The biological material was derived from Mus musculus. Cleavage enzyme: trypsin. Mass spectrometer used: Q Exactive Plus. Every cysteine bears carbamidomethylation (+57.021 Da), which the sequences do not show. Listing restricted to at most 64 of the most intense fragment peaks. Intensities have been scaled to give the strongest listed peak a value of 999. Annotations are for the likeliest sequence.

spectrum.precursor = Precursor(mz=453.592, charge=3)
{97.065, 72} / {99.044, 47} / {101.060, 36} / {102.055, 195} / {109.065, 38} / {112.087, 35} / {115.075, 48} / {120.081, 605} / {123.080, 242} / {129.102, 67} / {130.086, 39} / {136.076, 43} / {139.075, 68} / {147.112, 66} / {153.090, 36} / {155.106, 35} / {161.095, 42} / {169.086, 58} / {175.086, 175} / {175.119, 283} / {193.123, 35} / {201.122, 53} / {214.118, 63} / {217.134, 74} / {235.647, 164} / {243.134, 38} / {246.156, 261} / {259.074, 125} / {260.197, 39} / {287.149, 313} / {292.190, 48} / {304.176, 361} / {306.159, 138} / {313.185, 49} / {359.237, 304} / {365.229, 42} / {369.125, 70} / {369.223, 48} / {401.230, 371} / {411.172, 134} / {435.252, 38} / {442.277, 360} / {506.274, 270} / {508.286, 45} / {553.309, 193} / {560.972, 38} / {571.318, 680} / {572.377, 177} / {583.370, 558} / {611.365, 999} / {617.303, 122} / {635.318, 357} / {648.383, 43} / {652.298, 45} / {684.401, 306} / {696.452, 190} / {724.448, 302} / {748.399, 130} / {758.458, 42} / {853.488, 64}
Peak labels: 611.365 b5 | 571.318 y5-CH4SO | 120.081 imm(F) | 583.370 a5 | 401.230 b3 | 304.176 b2 | 442.277 y4-CH4SO | 635.318 y5 | 287.149 b2-NH3 | 684.401 y6-CH4SO | 359.237 y3 | 724.448 b6 | 175.119 y1 | 506.274 y4 | 246.156 y2 | 102.055 imm(E) | 696.452 a6 | 748.399 y6 | 617.303 y5-H2O | 853.488 b7 | 243.134 LE internal | 112.087 imm(R-NH3)
Assignment: FRPPLLEM[+15.9949]LAR
Confidence: 99%
Molecular formula: C62H103N17O15S
Monoisotopic mass: 1357.7540 Da
Cleavages seen: 8 of 10
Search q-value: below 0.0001
Source protein: WD repeat-containing protein 7 (Wdr7, Q920I9)
Species: Mus musculus
Order not fixed by the main ion series: F1-R2, P4-L5